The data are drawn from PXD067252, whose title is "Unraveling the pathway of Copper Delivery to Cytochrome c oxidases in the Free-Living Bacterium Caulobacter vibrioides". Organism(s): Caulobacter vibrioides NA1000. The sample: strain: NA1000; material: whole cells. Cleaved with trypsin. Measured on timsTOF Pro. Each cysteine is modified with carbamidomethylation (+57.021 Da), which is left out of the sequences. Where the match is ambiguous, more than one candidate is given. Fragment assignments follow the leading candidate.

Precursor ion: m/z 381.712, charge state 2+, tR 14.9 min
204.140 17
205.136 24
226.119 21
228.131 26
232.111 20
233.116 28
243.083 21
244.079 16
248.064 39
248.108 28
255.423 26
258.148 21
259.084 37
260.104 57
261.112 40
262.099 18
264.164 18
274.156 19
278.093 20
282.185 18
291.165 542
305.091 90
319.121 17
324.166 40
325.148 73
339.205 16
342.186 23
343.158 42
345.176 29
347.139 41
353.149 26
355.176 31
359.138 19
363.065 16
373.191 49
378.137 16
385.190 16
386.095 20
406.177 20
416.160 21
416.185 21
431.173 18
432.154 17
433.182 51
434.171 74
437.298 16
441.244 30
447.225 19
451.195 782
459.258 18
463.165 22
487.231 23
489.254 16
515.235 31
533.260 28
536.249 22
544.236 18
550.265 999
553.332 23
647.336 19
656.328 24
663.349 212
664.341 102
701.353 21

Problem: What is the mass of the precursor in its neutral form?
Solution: Taking the proton mass 1.00728 off the m/z and then multiplying by 2 gives 761.409 Da.

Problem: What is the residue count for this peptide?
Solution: 7 residues.

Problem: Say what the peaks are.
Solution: 232.111 VC-CO internal, 260.104 VC internal, 291.165 y3, 305.091 CSG internal, 347.139 VCS internal, 373.191 IVC internal, 433.182 y4-H2O, 434.171 y4-NH3, 451.195 y4, 550.265 y5, 663.349 y6

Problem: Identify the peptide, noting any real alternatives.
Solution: VIVCSGK (99%)